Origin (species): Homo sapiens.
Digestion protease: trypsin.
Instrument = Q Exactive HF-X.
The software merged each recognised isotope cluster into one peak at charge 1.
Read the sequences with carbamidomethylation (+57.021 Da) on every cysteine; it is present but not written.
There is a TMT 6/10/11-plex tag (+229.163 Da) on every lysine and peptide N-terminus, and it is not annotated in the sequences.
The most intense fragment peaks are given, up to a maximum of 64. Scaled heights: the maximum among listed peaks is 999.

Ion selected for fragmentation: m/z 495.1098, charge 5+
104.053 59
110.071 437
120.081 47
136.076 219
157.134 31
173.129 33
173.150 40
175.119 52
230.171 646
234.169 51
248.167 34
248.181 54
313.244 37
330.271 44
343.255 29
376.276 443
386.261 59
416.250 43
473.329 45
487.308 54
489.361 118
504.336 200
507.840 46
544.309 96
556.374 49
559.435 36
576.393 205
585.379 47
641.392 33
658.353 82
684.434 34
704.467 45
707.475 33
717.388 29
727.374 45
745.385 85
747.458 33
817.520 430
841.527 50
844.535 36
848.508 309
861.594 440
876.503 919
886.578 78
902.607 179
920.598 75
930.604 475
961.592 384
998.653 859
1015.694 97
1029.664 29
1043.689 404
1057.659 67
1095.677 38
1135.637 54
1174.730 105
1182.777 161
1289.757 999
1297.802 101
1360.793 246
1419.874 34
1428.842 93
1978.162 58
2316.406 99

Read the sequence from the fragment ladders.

From precursor m/z 495.1098 and charge 5+, the neutral mass comes to 2470.513 Da.

Stepping through the y ions from the C-terminus, beginning from water plus a proton (19.018):
y1 376.276: +357.258 = K(+229.16)
y2 504.336: +128.060 = Q
y3 861.594: +357.258 = K(+229.16)
y4 998.653: +137.059 = H
y6 1182.777: +184.124 = possibly A + L/I (order not shown)
y7 1297.802: +115.025 = D
y8 1428.842: +131.040 = M
Whole peptide (MH+) minus the last y ion: 1042.68 = a gap, left open

Beginning at a proton (1.007), read the b ions from the N-terminus:
b? 817.520: +816.513 = a gap, left open
b? 930.604: +113.084 = L/I
b? 1043.689: +113.085 = L/I
b? 1174.730: +131.041 = M
b? 1289.757: +115.027 = D
b? 1360.793: +71.036 = A

From b 1360.793, y 998.653 and the neutral mass: 113.08 = L/I

These singly charged ions give only part of the sequence: {816.513}LLMDALHKQK. Leu and Ile weigh the same, so both are written L.

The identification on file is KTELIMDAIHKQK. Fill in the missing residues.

Gap 816.513 -> [TMT6plex]-K[TMT6plex]TE (816.511)
The peptide's calculated mass is 2470.512 Da.

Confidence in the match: 99%
Fragment assignments: y1 = 376.28, y2 = 504.34, y3 = 861.59, y4 = 998.65, y5^2 = 556.37, y6 = 1182.78, y7 = 1297.80, y8 = 1428.84, b3 = 817.52, b4 = 930.60, b5 = 1043.69, b6 = 1174.73, b7 = 1289.76, b8 = 1360.79, y2-NH3 = 487.31, a1 = 559.44, a4 = 902.61, a5 = 1015.69, Imm-M = 104.05, Imm-H = 110.07, cleaved tag = 230.17